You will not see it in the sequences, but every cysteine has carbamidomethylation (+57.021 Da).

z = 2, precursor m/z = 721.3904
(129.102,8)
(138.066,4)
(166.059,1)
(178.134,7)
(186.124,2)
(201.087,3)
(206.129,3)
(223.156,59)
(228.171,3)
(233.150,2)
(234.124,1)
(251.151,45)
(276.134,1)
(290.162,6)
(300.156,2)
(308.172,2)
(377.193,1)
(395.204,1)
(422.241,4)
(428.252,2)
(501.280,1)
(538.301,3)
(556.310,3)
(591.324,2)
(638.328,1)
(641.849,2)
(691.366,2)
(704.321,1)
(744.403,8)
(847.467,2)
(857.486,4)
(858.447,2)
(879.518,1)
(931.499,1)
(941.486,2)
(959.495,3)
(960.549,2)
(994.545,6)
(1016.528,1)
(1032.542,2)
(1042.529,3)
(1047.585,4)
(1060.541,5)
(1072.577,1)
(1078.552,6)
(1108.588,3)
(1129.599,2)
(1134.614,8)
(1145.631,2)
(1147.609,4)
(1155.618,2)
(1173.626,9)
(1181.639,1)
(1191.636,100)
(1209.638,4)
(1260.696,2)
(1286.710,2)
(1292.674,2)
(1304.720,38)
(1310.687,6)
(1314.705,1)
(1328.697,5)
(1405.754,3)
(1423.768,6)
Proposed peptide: HLGSSIRKDNTTL (confidence 0.99)
Calculated monoisotopic mass: 1440.7685 Da
Precursor error: -1.6 ppm
Matched intensity: 72%
Backbone bonds with an ion: 12 of 12
Species: Caenorhabditis elegans
Precursor neutral mass: 1440.766 Da
Peak labels:
ion	m/z
y2	233.15
y6	691.37
y7	847.47
y8	960.55
y9	1047.59
y10	1134.61
y11	1191.64
y12	1304.72
b2	251.15
b3	308.17
b4	395.20
b8	879.52
b9	994.55
b10	1108.59
b11	1209.64
b12	1310.69
y11-H2O	1173.63
y12-H2O	1286.71
b3-H2O	290.16
b4-H2O	377.19
b12-H2O	1292.67
a2	223.16
a11	1181.64

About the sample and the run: Sample: Caenorhabditis elegans. Recorded for this sample: strain: syp-4::ha(ie29); gfp::cosa-1(meIs8); genotype: HA-tagged SYP-4, GFP-tagged COSA-1; material: meiotic nuclei from germline; time: young adult (48 hours after L1); medium: peptone-enriched nematode growth medium with E. coli OP50; treatment: bait: anti-HA antibody (SYP-4::HA); extract: anti-HA immunoprecipitation, in-gel digestion. Digestion protease: chymotrypsin.